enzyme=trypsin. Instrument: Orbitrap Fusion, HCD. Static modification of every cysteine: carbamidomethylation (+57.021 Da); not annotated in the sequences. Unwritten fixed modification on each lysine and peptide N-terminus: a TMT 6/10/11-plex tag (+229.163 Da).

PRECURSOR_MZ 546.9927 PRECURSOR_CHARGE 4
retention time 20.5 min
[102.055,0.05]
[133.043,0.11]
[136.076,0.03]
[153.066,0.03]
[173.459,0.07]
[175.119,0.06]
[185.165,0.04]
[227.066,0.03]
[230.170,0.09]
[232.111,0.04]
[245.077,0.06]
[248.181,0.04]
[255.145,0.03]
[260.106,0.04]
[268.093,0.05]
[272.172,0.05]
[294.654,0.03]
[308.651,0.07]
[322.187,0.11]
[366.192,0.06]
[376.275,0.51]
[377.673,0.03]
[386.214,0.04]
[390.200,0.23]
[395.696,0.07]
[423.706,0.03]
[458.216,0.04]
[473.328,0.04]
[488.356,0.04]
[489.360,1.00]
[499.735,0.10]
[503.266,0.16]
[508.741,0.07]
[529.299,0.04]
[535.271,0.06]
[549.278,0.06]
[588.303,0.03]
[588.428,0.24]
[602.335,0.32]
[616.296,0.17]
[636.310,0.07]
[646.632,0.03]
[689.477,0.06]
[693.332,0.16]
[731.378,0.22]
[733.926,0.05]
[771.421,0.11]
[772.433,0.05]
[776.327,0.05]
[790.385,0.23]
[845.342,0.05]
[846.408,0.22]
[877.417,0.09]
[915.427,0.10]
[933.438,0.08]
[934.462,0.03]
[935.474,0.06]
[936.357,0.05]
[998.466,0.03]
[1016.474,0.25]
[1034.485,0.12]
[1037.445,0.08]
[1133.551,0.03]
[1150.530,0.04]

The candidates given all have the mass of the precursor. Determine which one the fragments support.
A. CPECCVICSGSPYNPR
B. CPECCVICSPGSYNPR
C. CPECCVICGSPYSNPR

B, namely CPECCVICSPGSYNPR.

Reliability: secure, 99%
Marked peaks:
102.06 → imm E
133.04 → imm C(cam)
136.08 → imm Y
175.12 → y(1)
230.17 → whole tag
255.15 → y(2)-NH3
272.17 → y(2)
386.21 → y(3)
390.20 → b(1)
395.70 → y(7)++
549.28 → y(4)
588.30 → a(3)
616.30 → b(3)
636.31 → y(5)
693.33 → y(6)
776.33 → b(4)
790.39 → y(7)
877.42 → y(8)
936.36 → b(5)
1037.45 → y(9)
1150.53 → y(10)